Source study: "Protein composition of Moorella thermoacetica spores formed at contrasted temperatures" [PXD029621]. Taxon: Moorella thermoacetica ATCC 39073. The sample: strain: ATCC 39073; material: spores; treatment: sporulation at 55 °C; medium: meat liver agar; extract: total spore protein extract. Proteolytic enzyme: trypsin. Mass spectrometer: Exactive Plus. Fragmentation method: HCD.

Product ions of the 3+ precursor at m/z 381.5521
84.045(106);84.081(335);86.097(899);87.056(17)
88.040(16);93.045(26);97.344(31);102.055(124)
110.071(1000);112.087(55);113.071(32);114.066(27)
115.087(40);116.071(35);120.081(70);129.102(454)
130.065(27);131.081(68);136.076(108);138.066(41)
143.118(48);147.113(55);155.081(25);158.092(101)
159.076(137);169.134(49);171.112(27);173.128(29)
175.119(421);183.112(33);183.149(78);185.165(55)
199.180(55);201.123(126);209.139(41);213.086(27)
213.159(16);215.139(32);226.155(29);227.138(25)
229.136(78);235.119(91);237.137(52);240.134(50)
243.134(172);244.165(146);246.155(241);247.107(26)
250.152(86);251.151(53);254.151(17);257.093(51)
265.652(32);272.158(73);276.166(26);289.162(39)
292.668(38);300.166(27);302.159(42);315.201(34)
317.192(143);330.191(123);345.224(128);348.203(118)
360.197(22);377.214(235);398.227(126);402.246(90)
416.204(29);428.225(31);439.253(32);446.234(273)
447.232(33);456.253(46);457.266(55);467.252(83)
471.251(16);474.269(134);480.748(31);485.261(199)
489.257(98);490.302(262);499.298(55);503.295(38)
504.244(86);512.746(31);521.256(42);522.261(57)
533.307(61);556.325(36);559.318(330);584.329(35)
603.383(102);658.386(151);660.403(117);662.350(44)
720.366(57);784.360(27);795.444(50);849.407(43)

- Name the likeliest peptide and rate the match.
  HPLHVLEAAR - 0.99

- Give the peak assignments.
  110.071 → imm H
86.097 → imm L/I
175.119 → y1
559.318 → y5
446.234 → y4
246.155 → y2
485.261 → b4
243.134 → b4^2
658.386 → y6
317.192 → y3
398.227 → y7^2
102.055 → imm E
330.191 → b3-H2O
348.203 → b3
84.045 → imm E-H2O
158.092 → y1-NH3
235.119 → b2
467.252 → b4-H2O
112.087 → imm R-NH3
457.266 → a4
185.165 → int. VL-CO
251.151 → int. LH
795.444 → y7
292.668 → b5^2
503.295 → y9^2
584.329 → b5
428.225 → y4-H2O
300.166 → y3-NH3
213.159 → int. VL

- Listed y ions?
  y1, y2, y3, y4, y5, y6, y7 and y9.

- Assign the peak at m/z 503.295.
  The peak at m/z 503.295 comes from y9^2, that is, the last 9 residues (PLHVLEAAR), charge 2+.

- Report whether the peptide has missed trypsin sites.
  None present.